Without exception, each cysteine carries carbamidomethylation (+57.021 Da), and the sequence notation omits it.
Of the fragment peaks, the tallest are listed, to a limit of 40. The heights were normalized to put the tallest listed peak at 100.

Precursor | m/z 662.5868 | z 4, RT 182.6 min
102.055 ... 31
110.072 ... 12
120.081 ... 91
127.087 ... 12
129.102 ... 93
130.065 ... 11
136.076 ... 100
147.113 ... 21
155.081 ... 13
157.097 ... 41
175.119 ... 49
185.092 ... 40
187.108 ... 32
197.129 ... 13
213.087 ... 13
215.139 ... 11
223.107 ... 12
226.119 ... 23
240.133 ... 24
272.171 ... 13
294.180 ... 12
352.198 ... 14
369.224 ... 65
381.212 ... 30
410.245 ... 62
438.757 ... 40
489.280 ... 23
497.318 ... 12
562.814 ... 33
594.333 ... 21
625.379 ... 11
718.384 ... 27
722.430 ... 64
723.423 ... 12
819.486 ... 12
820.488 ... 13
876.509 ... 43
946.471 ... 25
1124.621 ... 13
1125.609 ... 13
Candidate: SPLT[+79.9663]PEKEVGYLEFTGPPQKPPR (confidence 0.90)
Mods: phosphorylation on T4 | Theoretical neutral mass: 2646.3095 Da | Precursor error: +3.3 ppm | Intensity explained: 70% | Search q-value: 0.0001 | Taxon: Homo sapiens | Residues the ladder does not order: S1-P2, L3-E13
Peak annotations:
102.055	immonium E
120.081	immonium F
127.087	internal-GP-CO
136.076	immonium Y
155.081	internal-GP
157.097	a2
175.119	y1
185.092	b2
226.119	internal-PQ
272.171	y2
352.198	y3-NH3
369.224	y3
381.212	b4-H3PO4
410.245	y7++
438.757	y8++
489.280	y9++
497.318	y4
562.814	y10++
625.379	y5
722.430	y6
819.486	y7
876.509	y8
1124.621	y10

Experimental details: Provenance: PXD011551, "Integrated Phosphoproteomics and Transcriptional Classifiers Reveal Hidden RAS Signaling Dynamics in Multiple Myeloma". Taxon: Homo sapiens. Phosphoproteomics of human multiple myeloma cell lines to study RAS-related signaling. Here two lines, MM.1S and AMO-1, are profiled in three biological replicates each, label-free. The peptides come from proteins digested with trypsin. Acquired on Q Exactive Plus with HCD.